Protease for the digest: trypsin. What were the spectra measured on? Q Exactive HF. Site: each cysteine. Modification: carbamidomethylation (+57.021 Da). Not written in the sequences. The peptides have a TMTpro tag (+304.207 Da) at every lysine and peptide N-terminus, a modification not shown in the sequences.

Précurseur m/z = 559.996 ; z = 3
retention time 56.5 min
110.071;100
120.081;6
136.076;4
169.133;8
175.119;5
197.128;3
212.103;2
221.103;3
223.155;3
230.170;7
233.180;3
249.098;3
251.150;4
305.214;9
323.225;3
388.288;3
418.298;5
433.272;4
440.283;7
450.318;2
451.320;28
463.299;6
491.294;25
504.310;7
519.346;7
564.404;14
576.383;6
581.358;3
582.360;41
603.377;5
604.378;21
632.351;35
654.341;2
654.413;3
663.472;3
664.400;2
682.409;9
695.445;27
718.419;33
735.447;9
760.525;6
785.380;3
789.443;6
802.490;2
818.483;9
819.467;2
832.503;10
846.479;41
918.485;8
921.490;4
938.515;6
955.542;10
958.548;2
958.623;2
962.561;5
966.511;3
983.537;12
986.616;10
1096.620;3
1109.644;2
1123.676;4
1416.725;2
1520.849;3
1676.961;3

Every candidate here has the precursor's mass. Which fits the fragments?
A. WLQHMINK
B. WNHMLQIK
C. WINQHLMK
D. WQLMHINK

C = WINQHLMK.

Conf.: secure
Assignments: 451.320 [y1] | 582.360 [y2] | 695.445 [y3] | 832.503 [y4] | 491.294 [b1] | 604.378 [b2] | 718.419 [b3] | 846.479 [b4] | 983.537 [b5] | 1096.620 [b6] | 966.511 [b5-NH3] | 463.299 [a1] | 576.383 [a2] | 818.483 [a4] | 955.542 [a5] | 223.155 [internal-HL-CO] | 251.150 [internal-HL] | 110.071 [immonium H] | 305.214 [intact tag]